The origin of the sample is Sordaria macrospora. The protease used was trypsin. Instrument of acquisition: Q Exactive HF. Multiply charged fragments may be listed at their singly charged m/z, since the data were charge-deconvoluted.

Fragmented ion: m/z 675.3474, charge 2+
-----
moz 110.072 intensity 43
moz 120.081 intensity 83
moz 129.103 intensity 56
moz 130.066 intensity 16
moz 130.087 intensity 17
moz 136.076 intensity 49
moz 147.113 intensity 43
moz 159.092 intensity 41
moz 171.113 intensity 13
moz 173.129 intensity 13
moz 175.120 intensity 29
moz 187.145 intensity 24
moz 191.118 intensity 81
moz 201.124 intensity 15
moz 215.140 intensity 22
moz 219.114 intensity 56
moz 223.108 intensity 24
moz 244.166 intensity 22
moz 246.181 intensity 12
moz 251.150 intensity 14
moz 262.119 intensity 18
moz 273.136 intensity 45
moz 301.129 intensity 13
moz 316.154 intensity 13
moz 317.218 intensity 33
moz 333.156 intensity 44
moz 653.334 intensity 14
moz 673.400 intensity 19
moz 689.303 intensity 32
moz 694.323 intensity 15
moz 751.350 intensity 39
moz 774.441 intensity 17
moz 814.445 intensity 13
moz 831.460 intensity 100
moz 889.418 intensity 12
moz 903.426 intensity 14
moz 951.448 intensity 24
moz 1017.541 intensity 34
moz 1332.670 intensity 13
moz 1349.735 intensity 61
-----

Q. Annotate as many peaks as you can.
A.
147.11,y1
246.18,y2
317.22,y3
673.40,y7
774.44,y8
831.46,y9
1017.54,y10
219.11,b2
333.16,b3
129.10,y1-H2O
130.09,y1-NH3
814.45,y9-NH3
191.12,a2
171.11,internal-AV
262.12,internal-FN
273.14,internal-NW-CO
301.13,internal-NW
120.08,imm F
159.09,imm W

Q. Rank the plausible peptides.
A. AFNWGTGEAVAVK
Assignment confidence: very high, 99%

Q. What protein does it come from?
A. non-specific serine/threonine protein kinase (SMACR_04024, A0A8S8ZSF2), residues 86 to 98.